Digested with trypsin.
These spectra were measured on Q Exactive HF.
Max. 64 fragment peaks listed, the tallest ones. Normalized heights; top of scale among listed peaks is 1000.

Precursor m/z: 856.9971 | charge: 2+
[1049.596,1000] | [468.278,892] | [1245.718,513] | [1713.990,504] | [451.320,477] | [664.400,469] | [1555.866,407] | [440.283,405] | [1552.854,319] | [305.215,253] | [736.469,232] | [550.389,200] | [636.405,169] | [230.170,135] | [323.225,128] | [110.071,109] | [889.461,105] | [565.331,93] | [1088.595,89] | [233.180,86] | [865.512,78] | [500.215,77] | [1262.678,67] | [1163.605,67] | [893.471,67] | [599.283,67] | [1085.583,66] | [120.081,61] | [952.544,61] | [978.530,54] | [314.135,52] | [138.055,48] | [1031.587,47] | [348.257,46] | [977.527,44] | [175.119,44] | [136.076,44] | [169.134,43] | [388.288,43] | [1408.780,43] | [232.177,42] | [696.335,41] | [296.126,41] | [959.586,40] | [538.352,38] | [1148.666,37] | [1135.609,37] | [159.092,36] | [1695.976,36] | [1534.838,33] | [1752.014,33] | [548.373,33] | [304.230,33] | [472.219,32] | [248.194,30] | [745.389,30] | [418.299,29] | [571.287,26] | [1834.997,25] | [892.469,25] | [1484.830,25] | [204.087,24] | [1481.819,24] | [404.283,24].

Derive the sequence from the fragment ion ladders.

The precursor is at m/z 856.9971, its charge is 2+, and its neutral mass is 1711.980 Da.

With water plus a proton (19.018) as the starting point, the y ladder from the C-terminus reads:
y1 451.320: +432.302 = K(+304.21)
y2 550.389: +99.069 = V
y3 736.469: +186.080 = W
y4 865.512: +129.043 = E
y5 952.544: +87.032 = S
y6 1049.596: +97.052 = P
y7 1148.666: +99.070 = V
y8 1245.718: +97.052 = P
What remains between the final y ion and the whole peptide (MH+)? 467.27 = Y with the terminal +304.21

We read the b series from the N-terminus, starting from a proton (1.007):
b1 468.278: +467.271 = Y with the terminal +304.21
b2 565.331: +97.053 = P
b3 664.400: +99.069 = V
b? 977.527: +313.127 = unidentified residues
b? 1163.605: +186.078 = W
b? 1262.678: +99.073 = V
The whole peptide (MH+ - H2O) lies 432.30 above the last b ion, matching K(+304.21)

The peptide comes out as [TMTpro]-YPVPSEWVK[TMTpro], calculated mass 1711.979 Da.

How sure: 99%
Fragment annotation: y1 +K[TMTpro] = 451.320, y2 +V = 550.389, y3 +W = 736.469, y4 +E = 865.512, y5 +S = 952.544, y6 +P = 1049.596, y7 +V = 1148.666, y8 +P = 1245.718, b1 +[TMTpro]-Y = 468.278, b2 +P = 565.331, b3 +V = 664.400, b6 +PSE = 977.527, b7 +W = 1163.605, b8 +V = 1262.678, y6-18 = 1031.587, a1 = 440.283, a3 = 636.405, a7 = 1135.609, PSE-18 internal = 296.126, PSE internal = 314.135, PSEW internal = 500.215, PSEWV internal = 599.283, PVPSEW internal = 696.335, immonium Y = 136.076, immonium W = 159.092, whole tag = 305.215, b6 iso1 = 978.530